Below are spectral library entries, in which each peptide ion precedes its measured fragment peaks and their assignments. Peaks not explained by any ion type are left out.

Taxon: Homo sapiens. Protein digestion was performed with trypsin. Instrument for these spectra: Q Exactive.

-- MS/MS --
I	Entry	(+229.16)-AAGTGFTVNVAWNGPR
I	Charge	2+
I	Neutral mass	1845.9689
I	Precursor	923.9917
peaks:
120.081[14] Imm-F
230.170[100] cleaved tag
255.145[9] y2-NH3+
273.212[19] a1+
301.207[23] b1+
312.166[10] y3-NH3+
315.166[7] int. TVN
329.190[6] y3+
372.167[5] int. AWN
372.244[5] b2+
401.271[4] a3+
426.209[11] y4-NH3+
429.266[9] b3+
443.237[4] y4+
530.313[7] b4+
587.334[15] b5+
706.408[6] a6+
734.404[9] b6+
835.452[12] b7+
1020.563[5] a9+
1048.556[6] b9+
Posterior probability: 99%

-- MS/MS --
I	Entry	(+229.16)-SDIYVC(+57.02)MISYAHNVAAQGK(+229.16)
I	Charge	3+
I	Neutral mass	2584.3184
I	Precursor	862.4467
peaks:
104.053[13] Imm-M
110.071[84] Imm-H
133.043[18] Imm-C(cam)
136.075[39] Imm-Y
181.108[9] int. AH-CO
186.123[6] int. NV-CO
201.123[6] int. IS
209.103[14] int. AH
214.118[6] int. NV
230.170[53] cleaved tag
252.109[24] int. HN
260.105[6] int. VC(+57.02)
264.083[5] int. C(+57.02)M-CO
285.156[4] int. NVA
292.080[6] int. C(+57.02)M
317.201[4] b1+
322.140[4] int. SYA
323.145[9] int. AHN
351.176[5] int. HNV
376.275[14] y1+
405.162[4] int. C(+57.02)MI
422.216[4] int. AHNV
432.229[75] b2+
433.297[37] y2+
517.319[9] a3+
544.330[7] y3-NH3+
545.313[63] b3+
561.355[19] y3+
632.393[28] y4+
680.381[15] a4+
703.430[37] y5+
708.377[100] b4+
779.450[14] a5+
802.498[15] y6+
807.444[75] b5+
899.517[5] y7-NH3+
916.541[17] y7+
939.484[15] y15++
967.476[71] b6+
1053.594[6] y8+
1070.518[7] a7+
1098.516[40] b7+
1211.599[10] b8+
1280.621[14] b9-H2O+
1298.627[5] b9+
1443.689[6] b10-H2O+
Posterior probability: 99%

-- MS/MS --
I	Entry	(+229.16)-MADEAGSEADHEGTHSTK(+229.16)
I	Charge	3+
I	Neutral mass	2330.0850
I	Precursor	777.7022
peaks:
102.055[5] Imm-E
110.071[100] Imm-H
111.073[11] Imm-H M+1
225.098[15] int. HS
230.170[73] cleaved tag
239.114[11] int. TH
253.092[8] int. DH
267.108[12] int. HE
296.135[5] int. GTH
361.210[24] b1+
376.276[30] y1+
432.246[10] b2+
453.174[7] int. EADH
477.323[29] y2+
547.274[52] b3+
564.354[52] y3+
648.324[7] a4+
672.290[7] b11++
676.317[35] b4+
701.414[24] y4+
747.354[20] b5+
802.461[7] y5+
804.373[32] b6+
859.481[17] y6+
863.412[9] a7+
873.401[7] b7-H2O+
891.408[17] b7+
927.893[6] b16++
988.530[8] y7+
1020.448[17] b8+
1091.482[10] b9+
1206.516[55] b10+
Posterior probability: 99%

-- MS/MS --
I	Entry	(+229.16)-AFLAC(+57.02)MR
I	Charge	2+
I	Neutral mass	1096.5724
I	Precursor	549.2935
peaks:
104.053[21] Imm-M
120.081[40] Imm-F
133.043[29] Imm-C(cam)
158.092[22] y1-NH3+
175.119[48] y1+
230.170[100] cleaved tag
273.212[19] a1+
289.132[12] y2-NH3+
301.207[33] b1+
306.158[6] y2+
420.283[4] a2+
448.275[49] b2+
449.162[14] y3-NH3+
520.204[6] y4-NH3+
533.365[12] a3+
537.224[6] y4+
561.359[48] b3+
604.402[4] a4+
632.397[38] b4+
633.281[5] y5-NH3+
650.315[4] y5+
764.431[16] a5+
792.427[5] b5+
797.377[12] y6+
Posterior probability: 99%